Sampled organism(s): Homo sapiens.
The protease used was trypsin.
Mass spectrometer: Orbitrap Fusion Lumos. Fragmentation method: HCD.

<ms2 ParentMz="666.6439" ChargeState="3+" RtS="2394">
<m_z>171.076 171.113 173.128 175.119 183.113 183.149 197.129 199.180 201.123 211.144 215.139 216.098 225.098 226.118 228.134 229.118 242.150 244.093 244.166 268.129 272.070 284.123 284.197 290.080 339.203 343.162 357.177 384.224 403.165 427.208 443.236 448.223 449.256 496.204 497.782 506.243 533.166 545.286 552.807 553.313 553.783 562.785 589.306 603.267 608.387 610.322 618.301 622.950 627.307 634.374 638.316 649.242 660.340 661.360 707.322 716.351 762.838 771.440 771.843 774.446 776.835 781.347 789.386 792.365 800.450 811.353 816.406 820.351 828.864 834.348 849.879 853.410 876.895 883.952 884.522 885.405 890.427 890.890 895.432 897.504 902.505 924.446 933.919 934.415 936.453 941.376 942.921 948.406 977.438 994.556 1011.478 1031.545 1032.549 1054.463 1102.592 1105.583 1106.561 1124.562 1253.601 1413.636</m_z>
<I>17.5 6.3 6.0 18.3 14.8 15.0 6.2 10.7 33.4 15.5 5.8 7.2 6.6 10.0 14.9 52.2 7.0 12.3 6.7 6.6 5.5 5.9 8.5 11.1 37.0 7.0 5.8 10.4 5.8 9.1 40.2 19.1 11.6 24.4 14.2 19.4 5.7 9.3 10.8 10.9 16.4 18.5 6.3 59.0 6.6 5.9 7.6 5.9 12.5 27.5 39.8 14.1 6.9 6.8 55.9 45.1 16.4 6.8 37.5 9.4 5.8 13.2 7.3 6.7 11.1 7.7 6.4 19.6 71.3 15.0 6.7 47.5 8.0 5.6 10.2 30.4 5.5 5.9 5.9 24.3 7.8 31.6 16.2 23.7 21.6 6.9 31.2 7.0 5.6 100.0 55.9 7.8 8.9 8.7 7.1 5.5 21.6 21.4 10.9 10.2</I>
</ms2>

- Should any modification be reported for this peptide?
  Yes, namely carbamidomethylation on C6 and carbamidomethylation on C13.

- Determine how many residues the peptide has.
  Residue count: 17.

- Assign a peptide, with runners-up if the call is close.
  IDINEC[Carbamidomethyl]ELSAHLC[Carbamidomethyl]PNGR (confidence 99%)

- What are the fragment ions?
  y1	175.119
y4	443.236
y5	603.267
y6	716.351
y7	853.410
y7++	427.208
y8	924.446
y9	1011.478
y9++	506.243
y10	1124.562
y10++	562.785
y11	1253.601
y11++	627.307
y12	1413.636
y12++	707.322
y13++	771.843
y14++	828.864
y15++	885.405
y16++	942.921
b2	229.118
y10-H2O	1106.561
y10-H2O++	553.783
y11-H2O++	618.301
y13-H2O++	762.838
y14-NH3++	820.351
y15-NH3++	876.895
y16-H2O++	933.919
y16-NH3++	934.415
a2	201.123
internal NE-CO	216.098
internal IN	228.134
internal NE	244.093
internal EC[Carbamidomethyl]-H2O	272.070
internal EC[Carbamidomethyl]	290.080
internal DIN	343.162
internal INE	357.177
internal C[Carbamidomethyl]EL	403.165
internal NEC[Carbamidomethyl]E	533.166

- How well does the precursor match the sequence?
  The expected m/z is 666.6438, making the error +0.2 ppm.

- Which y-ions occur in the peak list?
  y1, y4, y5, y6, y7, y8, y9, y10, y11, y12, y13, y14, y15 and y16.

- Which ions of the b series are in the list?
  b2.

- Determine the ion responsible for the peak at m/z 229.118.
  Peak m/z 229.118 -> b2: the first 2 residues (ID), charge 1+.